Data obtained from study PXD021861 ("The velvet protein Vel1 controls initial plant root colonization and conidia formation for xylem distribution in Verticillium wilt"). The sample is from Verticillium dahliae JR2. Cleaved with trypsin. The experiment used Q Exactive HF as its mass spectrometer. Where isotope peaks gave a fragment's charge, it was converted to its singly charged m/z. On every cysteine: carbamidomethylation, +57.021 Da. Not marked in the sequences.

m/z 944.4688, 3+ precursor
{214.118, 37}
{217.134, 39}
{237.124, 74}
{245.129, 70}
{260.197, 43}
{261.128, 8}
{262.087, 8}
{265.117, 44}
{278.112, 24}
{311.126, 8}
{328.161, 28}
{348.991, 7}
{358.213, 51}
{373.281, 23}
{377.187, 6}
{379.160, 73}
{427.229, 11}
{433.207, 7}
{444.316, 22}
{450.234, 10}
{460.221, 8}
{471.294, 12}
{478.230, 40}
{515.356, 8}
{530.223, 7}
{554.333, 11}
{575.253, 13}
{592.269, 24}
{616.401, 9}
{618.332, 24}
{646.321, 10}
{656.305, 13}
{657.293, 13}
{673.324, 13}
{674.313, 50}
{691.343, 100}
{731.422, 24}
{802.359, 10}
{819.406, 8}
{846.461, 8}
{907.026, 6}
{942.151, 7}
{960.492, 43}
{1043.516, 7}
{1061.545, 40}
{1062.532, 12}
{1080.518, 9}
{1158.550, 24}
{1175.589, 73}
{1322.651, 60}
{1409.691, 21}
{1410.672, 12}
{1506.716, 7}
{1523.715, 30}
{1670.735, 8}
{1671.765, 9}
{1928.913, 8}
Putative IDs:
  TYNVNVPFILM[Oxidation]NSFNTNDDTAAIIK (prob. 99%)
Modified residues: oxidation on M11 | Monoisotopic mass: 2830.3847 Da | Precursor mass error: -0.1 ppm | Share of listed intensity explained: 88% | Cleavages seen: 18 of 24
Ions assigned: 260.197: y2 | 373.281: y3 | 444.316: y4 | 515.356: y5 | 616.401: y6 | 731.422: y7 | 846.461: y8 | 960.492: y9 | 1061.545: y10 | 1175.589: y11 | 1322.651: y12 | 1409.691: y13 | 1523.715: y14 | 265.117: b2 | 379.160: b3 | 478.230: b4 | 592.269: b5 | 691.343: b6 | 1158.550: y11-NH3 | 1506.716: y14-NH3 | 1062.532: y19-NH3^2 | 460.221: b4-H2O | 575.253: b5-NH3 | 673.324: b6-H2O | 674.313: b6-NH3 | 237.124: a2 | 450.234: a4 | 214.118: int(NV) | 217.134: int(PF-CO) | 245.129: int(PF) | 261.128: int(LM[Oxidation]) | 262.087: int(M[Oxidation]N) | 278.112: int(YN) | 328.161: int(NVN) | 358.213: int(PFI) | 427.229: int(NVNV) | 471.294: int(PFIL) | 618.332: int(PFILM[Oxidation])